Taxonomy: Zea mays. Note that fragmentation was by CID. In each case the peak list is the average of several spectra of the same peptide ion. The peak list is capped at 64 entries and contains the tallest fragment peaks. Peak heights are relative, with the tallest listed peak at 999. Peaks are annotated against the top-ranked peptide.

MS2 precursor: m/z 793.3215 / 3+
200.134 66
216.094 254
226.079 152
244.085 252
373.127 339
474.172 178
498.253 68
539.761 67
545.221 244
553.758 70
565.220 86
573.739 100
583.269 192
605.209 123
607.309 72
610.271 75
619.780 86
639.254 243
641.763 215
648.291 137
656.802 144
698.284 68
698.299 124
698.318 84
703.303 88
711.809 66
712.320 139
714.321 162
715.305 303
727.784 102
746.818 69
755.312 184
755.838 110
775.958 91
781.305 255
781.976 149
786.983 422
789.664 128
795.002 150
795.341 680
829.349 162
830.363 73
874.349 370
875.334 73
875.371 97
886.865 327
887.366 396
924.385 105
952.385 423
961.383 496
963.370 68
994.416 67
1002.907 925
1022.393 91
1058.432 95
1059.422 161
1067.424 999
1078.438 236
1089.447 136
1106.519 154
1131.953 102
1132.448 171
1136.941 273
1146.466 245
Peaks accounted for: 583.269 is y5+ | 641.763 is y11++ | 698.299 is y6+ | 715.305 is y12++ | 727.784 is b12++ | 795.341 is y7+ | 829.349 is y14++ | 886.865 is y15++ | 887.366 is y15++ isotope | 924.385 is y8+ | 952.385 is y16++ | 994.416 is y17-NH3++ | 1002.907 is y17++ | 1022.393 is y9-NH3+ | 1058.432 is y18-H2O++ | 1067.424 is y18++ | 1131.953 is y19++ | 1132.448 is y19++ isotope
Peptide: N(+0.98)EETMDDIFKDDEPDSYADK, probability 99%
Formula: C99H144N22O44S | Calculated monoisotopic mass: 2376.9427 Da | Residues whose order the peaks leave open: D7-I8, K10-D12, S16-K20